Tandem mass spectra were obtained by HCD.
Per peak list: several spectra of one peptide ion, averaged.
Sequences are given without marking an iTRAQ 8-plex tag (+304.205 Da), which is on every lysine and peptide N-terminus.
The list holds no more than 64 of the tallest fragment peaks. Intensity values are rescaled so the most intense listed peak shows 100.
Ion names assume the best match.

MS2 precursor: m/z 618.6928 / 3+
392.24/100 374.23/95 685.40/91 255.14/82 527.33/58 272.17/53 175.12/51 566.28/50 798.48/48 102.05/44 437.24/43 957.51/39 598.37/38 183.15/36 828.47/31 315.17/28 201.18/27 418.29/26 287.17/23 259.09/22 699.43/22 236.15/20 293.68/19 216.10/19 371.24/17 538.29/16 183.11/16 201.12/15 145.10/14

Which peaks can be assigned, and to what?
175.12 = y(1), 272.17 = y(2), 371.24 = y(3), 527.33 = y(5), 598.37 = y(6), 685.40 = y(7), 798.48 = y(8), 392.24 = b(1), 699.43 = b(4), 828.47 = b(5), 957.51 = b(6), 255.14 = y(2)-NH3, 183.11 = int. IS-H2O, 201.12 = int. IS, 216.10 = int. SAG, 259.09 = int. EE, 315.17 = int. SAGV, 437.24 = int. PPIE, 566.28 = int. PPIEE, 102.05 = E immonium

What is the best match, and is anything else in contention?
SPPIEEVISAGVVPR (prob. 99%)

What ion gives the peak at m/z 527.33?
The peak at m/z 527.33 is the ion y(5), which here means the last 5 residues (GVVPR), charge 1+.

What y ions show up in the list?
y1, y2, y3, y5, y6, y7 and y8.